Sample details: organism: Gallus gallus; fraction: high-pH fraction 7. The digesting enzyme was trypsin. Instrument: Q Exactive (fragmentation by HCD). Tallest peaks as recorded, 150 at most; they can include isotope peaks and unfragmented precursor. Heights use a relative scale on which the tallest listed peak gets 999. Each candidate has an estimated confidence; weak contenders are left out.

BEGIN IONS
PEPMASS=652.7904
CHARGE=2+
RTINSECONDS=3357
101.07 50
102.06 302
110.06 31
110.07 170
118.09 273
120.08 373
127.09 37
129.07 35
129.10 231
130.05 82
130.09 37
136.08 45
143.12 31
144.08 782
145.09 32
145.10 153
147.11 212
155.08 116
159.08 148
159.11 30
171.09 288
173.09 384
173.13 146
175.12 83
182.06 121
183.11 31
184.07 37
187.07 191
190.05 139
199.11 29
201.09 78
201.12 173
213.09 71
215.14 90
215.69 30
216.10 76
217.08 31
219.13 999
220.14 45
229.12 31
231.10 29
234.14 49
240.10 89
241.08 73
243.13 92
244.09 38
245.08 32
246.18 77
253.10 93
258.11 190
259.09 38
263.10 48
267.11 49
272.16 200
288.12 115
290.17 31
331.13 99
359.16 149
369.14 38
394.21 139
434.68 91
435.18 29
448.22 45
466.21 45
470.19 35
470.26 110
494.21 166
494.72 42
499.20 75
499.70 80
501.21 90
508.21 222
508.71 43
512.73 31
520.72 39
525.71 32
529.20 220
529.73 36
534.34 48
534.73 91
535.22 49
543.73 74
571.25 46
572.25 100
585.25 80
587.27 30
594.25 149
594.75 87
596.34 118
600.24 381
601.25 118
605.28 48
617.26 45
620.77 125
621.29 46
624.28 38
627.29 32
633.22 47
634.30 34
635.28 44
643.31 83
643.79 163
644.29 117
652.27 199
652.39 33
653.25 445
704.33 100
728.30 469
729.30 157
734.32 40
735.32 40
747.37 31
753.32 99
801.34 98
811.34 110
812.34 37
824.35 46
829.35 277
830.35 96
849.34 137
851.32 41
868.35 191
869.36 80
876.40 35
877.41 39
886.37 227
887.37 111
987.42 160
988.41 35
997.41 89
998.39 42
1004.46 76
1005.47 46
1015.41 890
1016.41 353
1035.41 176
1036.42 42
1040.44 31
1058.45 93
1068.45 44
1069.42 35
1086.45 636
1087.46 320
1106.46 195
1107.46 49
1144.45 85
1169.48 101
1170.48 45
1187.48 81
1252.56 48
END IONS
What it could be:
* FDEHAQTGEATV (confidence 0.99)
Error: -1.4 ppm
Backbone bonds with an ion: 9 of 11
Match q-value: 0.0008
Residues the ladder does not order: F1-D2, E3-H4
Labelled peaks: Q immonium 101.07, E immonium 102.06, H immonium 110.07, y1 118.09, F immonium 120.08, int AT-CO 145.10, int AT-H2O 155.08, int TG 159.08, int AT 173.09, int GE 187.07, int EA 201.09, y2-H2O 201.12, int DE-CO 217.08, y2 219.13, y2 iso1 220.14, int GEA-H2O 240.10, int DE 245.08, int GEA 258.11, b2 263.10, int EH 267.11, y3-H2O 272.16, int TGE 288.12, y3 290.17, int TGEA 359.16, b8-H2O^2 434.68, b8-H2O^2 iso1 435.18, y9-H2O^2 448.22, int EHAQ 466.21, b9-H2O^2 499.20, b9-NH3^2 499.70, a4 501.21, b9^2 508.21, b9^2 iso1 508.71, b4 529.20, b10-H2O^2 534.73, b10-NH3^2 535.22, b10^2 543.73, a5 572.25, b11-H2O^2 585.25, b11^2 594.25, b11^2 iso1 594.75, b5 600.24, b5 iso1 601.25, precursor-H2O^2 643.79, precursor-H2O^2 iso1 644.29, b6 728.30, b6 iso1 729.30, b7-H2O 811.34, b7-H2O iso1 812.34, b7 829.35, b7 iso1 830.35, b8-H2O 868.35, b8-H2O iso1 869.36, b8 886.37, b8 iso1 887.37, a9 987.42, b9-H2O 997.41, b9-NH3 998.39, b9 1015.41, b9 iso1 1016.41, a10 1058.45, b10-H2O 1068.45, b10-NH3 1069.42, b10 1086.45, b10 iso1 1087.46, b11-H2O 1169.48, b11-H2O iso1 1170.48